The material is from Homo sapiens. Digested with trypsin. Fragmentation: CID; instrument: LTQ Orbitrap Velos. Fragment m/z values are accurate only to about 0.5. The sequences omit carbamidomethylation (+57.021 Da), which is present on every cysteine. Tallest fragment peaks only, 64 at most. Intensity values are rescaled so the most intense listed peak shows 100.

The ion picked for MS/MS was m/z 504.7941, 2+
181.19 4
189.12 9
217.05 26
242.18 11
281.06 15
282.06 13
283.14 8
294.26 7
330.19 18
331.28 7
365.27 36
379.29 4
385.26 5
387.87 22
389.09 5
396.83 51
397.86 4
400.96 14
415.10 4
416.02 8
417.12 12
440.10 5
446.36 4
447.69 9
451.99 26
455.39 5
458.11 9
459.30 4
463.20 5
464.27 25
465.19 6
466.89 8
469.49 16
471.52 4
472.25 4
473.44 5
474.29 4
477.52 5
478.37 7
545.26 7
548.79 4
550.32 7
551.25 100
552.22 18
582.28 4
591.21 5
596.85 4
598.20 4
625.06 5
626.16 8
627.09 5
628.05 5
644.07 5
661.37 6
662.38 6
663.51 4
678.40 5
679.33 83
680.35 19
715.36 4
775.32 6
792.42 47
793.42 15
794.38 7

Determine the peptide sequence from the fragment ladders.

At charge 2+, a precursor m/z of 504.7941 gives a neutral mass of 1007.574 Da.

The y series is read from the C-terminus and starts from water plus a proton (19.018):
y? 181.19: +162.17 = a stretch of undetermined residues
y? 294.26: +113.07 = L/I
y? 365.27: +71.01 = A
y? 464.27: +99.00 = V
y? 551.25: +86.98 = S
y? 679.33: +128.08 = K/Q
y? 792.42: +113.09 = L/I
MH+ - last y ion: 216.16 = perhaps D + T, or E + S (order unknown)

For the b series, read from the N-terminus and start from a proton (1.007):
b2 217.05: +216.04 = perhaps D + T, or E + S (order unknown)
b3 330.19: +113.14 = L/I
b4 458.11: +127.92 = K/Q
b5 545.26: +87.15 = S
b7 715.36: +170.10 = perhaps A + V, or G + L/I (order unknown)
Last b ion to MH+ minus water: 275.21 = perhaps C(+57.02) + D, or F + K/Q, or K/Q + M(+15.99) (order unknown)

These steps get as far as (216.04 Da)L(K/Q)SVAL(162.17 Da), leaving the gaps open. L is written for L/I.

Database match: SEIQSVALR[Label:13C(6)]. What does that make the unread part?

216.04 Da is SE, whose residues add up to 216.075.
162.17 Da is R[Label:13C(6)], whose residues add up to 162.121.
Peptide mass: 1007.571 Da (calculated).

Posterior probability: 0.99
Assigned peaks:
  181.19 y1
  189.12 a2
  217.05 b2
  294.26 y2
  330.19 b3
  365.27 y3
  387.87 y7-H2O(2+)
  396.83 y7(2+)
  440.10 b4-H2O
  458.11 b4
  459.30 b4 isotope
  464.27 y4
  465.19 y4 isotope
  545.26 b5
  551.25 y5
  552.22 y5 isotope
  626.16 b6-H2O
  661.37 y6-H2O
  679.33 y6
  680.35 y6 isotope
  715.36 b7
  792.42 y7
  793.42 y7 isotope